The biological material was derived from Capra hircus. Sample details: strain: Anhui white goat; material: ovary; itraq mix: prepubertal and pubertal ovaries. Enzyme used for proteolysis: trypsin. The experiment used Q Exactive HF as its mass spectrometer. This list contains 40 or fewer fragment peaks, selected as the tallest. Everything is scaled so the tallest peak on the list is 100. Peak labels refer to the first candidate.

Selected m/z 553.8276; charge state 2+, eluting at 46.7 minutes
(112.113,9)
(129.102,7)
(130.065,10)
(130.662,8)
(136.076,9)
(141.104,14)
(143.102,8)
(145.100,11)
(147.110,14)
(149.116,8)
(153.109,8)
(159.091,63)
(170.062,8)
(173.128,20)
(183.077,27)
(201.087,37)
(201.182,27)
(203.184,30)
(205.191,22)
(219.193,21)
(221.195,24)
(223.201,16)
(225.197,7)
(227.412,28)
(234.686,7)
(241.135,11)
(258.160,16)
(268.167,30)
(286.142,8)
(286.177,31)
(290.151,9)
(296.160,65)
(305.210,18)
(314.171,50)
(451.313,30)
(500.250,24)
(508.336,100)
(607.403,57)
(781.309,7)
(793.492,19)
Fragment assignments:
508.336  y2
296.160  b3-H2O
159.091  immonium W
607.403  y3
314.171  b3
201.087  b2
286.177  a3
451.313  y1
183.077  b2-H2O
500.250  b4
793.492  y4
Call: (+42.01)-ASIWVGK(+304.21)
Reliability: almost certain
Alternatives: none
Modified residues: acetylation on the N-terminus and an iTRAQ 8-plex tag on K7; Theoretical neutral mass: 1105.6438 Da; Precursor mass error: -2.9 ppm; Order not shown by the fragments: A1-S2